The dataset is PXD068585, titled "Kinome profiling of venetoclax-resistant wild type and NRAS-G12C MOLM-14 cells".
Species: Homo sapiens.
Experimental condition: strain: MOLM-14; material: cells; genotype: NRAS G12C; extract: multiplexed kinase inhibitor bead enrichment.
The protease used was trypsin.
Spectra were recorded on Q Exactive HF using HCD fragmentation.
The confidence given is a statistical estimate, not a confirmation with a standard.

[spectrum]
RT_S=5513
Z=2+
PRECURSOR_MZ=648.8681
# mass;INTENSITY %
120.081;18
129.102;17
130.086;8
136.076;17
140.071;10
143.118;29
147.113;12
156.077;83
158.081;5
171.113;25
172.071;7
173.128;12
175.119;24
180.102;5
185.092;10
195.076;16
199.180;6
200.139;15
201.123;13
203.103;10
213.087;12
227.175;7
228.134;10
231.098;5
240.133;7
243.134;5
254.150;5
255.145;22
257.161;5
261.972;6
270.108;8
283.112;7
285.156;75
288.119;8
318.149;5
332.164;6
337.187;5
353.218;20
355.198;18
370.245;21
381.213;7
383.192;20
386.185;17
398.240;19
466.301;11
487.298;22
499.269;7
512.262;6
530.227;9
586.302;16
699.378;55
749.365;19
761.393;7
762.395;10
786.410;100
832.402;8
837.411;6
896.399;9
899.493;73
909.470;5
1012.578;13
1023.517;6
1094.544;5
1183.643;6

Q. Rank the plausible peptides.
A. LGNLLSPDNVVR
Chance of being right: 99%
Next best: -

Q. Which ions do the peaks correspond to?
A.
175.119	y1
487.298	y4
699.378	y6
786.410	y7
899.493	y8
1012.578	y9
1183.643	y11
171.113	b2
285.156	b3
398.240	b4
381.213	b4-NH3
143.118	a2
257.161	a3
370.245	a4
172.071	int GN
173.128	int LS-CO
185.092	int SP
199.180	int LL-CO
200.139	int NL-CO
201.123	int LS
213.087	int PD
227.175	int LL
228.134	int NL

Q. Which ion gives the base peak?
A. m/z 786.410 is labelled y7, which refers to the last 7 residues (SPDNVVR), charge 1+.

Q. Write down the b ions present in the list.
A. b2, b3 and b4.